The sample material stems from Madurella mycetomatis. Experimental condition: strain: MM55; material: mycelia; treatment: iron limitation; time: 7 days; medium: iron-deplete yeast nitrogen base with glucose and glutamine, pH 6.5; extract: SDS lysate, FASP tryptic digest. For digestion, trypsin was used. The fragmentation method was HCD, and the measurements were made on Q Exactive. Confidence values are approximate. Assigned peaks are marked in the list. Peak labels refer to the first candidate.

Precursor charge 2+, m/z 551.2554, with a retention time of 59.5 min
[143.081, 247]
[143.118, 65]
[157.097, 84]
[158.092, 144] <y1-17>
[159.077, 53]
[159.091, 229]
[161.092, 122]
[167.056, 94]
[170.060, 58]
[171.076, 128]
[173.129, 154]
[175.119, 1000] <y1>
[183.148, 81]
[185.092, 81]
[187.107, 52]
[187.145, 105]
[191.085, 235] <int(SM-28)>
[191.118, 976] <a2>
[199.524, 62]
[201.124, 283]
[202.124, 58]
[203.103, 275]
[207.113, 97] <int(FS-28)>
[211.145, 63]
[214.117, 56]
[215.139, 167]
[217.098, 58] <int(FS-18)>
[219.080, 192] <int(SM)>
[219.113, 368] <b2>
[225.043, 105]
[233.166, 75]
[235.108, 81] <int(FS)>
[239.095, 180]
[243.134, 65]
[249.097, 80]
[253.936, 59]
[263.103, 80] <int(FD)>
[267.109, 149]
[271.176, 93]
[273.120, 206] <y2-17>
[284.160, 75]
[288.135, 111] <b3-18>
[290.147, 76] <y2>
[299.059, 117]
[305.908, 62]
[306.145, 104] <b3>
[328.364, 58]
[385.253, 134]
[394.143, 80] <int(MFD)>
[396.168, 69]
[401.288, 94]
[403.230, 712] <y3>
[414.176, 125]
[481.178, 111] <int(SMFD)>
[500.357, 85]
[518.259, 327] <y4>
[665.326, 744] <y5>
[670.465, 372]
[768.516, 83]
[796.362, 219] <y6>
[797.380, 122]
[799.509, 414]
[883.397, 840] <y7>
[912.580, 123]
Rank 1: AFSMFDIDR
Confidence: firm
Also possible: none
Mods: none; Molecular formula: C49H72N12O15S; Error: +0.2 ppm; Matched intensity: 56%; Bonds covered: 7 of 8; Protein: Arginase (MMYC01_209557, A0A175VRU8); Protein's organism: Madurella mycetomatis; Measured neutral mass: 1100.496 Da